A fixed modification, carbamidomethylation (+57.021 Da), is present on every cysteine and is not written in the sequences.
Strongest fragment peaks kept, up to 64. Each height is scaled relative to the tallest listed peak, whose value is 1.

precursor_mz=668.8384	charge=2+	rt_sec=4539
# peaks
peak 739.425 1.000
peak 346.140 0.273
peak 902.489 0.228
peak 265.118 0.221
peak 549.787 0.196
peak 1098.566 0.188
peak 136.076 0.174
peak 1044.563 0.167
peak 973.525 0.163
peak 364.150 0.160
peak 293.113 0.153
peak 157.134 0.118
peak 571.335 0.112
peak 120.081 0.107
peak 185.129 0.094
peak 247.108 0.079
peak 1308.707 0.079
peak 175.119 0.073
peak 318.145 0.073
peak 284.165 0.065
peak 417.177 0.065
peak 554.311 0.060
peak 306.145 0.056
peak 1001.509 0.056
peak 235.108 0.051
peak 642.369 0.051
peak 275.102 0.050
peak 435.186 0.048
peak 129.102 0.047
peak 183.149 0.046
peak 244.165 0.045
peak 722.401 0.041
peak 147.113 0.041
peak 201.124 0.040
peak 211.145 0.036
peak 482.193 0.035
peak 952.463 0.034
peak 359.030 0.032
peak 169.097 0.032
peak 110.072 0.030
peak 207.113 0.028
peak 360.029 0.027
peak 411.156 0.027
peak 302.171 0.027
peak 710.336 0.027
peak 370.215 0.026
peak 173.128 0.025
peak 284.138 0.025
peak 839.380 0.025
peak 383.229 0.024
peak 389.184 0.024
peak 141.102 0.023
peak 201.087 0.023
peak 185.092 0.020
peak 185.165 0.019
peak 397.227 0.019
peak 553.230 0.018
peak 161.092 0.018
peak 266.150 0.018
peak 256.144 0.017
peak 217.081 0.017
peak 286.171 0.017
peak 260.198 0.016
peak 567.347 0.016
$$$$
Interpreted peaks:
mz,ion
175.119,y1
571.335,y4
642.369,y5
739.425,y6
370.215,y6(2+)
902.489,y7
973.525,y8
1044.563,y9
293.113,b2
364.150,b3
435.186,b4
554.311,y4-17
722.401,y6-17
275.102,b2-18
346.140,b3-18
417.177,b4-18
265.118,a2
141.102,internal PA-28
169.097,internal PA
207.113,internal YA-28
235.108,internal YA
256.144,internal PW-28
266.150,internal PAP
284.138,internal PW
306.145,internal YAA
136.076,immonium Y
Peptide call: EYAAYPAPWLR, 0.99
Precursor error: +0.8 ppm
Share of listed intensity explained: 64%
Residues whose order the peaks leave open: E1-Y2, P8-L10

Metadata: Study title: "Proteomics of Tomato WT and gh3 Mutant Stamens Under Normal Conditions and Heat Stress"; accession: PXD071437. The sample was taken from Solanum lycopersicum. Sample details: strain: Micro-Tom; material: stamens from 10 mm floral buds. Enzyme: trypsin. The instrument in this experiment was Q Exactive.